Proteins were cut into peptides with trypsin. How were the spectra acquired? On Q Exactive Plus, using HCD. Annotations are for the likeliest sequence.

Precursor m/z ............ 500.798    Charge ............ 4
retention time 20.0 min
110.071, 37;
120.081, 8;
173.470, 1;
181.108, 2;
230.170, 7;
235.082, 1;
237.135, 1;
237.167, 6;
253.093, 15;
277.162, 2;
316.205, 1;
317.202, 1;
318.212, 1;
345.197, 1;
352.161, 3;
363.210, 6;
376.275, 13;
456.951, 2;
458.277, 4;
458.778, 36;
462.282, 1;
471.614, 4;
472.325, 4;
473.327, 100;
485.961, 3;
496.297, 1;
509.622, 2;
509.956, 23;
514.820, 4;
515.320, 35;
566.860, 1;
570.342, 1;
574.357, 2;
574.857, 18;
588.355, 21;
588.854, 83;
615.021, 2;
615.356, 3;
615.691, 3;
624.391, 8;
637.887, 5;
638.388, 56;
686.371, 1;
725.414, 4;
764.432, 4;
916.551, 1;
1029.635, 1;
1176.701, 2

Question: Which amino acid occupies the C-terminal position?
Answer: K, lysine.

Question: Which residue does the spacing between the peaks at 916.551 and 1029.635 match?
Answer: The distance between the peaks is 113.084, which fits the residue mass of leucine or isoleucine (L/I), 113.084.

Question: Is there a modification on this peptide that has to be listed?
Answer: Yes, namely a TMT 6/10/11-plex tag on the N-terminus, a TMT 6/10/11-plex tag on K2 and a TMT 6/10/11-plex tag on K11.

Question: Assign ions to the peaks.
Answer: 473.33 [y2], 588.85 [b6 2+], 638.39 [b7 2+], 110.07 [imm(H)], 458.78 [b4 2+], 515.32 [b5 2+], 509.96 [b9 3+], 588.36 [y3], 253.09 [internal-HD], 376.28 [y1], 120.08 [imm(F)], 230.17 [tag ion], 363.21 [y4 2+], 237.17 [y2 2+], 471.61 [b8 3+], 764.43 [b9 2+], 725.41 [y4], 352.16 [internal-VHD], 1176.70 [b6], 1029.64 [b5], 345.20 [b1], 317.20 [a1], 496.30 [parent-H2O 4+], 237.14 [internal-VH], 570.34 [y3-H2O], 916.55 [b4]

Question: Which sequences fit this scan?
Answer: [+229.1629]-DK[+229.1629]VDLFVHDPK[+229.1629]
Chance of being right: 0.99